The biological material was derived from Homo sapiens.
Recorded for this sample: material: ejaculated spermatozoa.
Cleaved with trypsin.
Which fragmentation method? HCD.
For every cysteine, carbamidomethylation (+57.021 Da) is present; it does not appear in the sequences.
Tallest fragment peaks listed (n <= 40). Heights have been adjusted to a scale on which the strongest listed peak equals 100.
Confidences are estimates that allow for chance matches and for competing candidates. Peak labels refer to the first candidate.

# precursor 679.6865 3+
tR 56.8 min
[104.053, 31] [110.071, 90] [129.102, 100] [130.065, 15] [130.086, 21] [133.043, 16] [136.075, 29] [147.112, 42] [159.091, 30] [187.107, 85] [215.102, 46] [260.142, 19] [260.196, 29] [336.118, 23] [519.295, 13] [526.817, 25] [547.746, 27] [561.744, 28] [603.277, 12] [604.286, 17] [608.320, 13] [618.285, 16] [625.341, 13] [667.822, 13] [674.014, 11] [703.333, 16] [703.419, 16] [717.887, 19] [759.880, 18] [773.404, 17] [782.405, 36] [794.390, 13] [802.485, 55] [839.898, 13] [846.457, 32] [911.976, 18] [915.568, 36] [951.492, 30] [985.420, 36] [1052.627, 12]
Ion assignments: 147.112 y1 +K | 260.196 y2 +L | 519.295 y4 +CV | 703.419 y6 +AL | 802.485 y7 +V | 915.568 y8 +I | 1052.627 y9 +H | 526.817 y9++ | 717.887 y13++ | 782.405 y14++ +E | 846.457 y15++ +K | 911.976 y16++ +M | 608.320 y16+++ | 215.102 b2 +DV | 603.277 b5 +MKE | 985.420 b9 | 561.744 b10++ +H | 618.285 b11++ +I | 667.822 b12++ +V | 703.333 b13++ +A | 759.880 b14++ +L | 839.898 b15++ +C | 129.102 y1-H2O | 130.086 y1-NH3 | 773.404 y14-H2O++ | 187.107 a2 | 674.014 p-NH3+++ | 260.142 int(MK) | 104.053 Imm-M | 110.071 Imm-H | 133.043 Imm-C(cam)
Match: DVMKEMGGHHIVALCVLK, probability 99%
Elemental formula: C88H149N25O24S3
Calculated monoisotopic mass: 2036.0369 Da
Matched intensity: 83%
Residues whose order the peaks leave open: D1-V2, M6-H9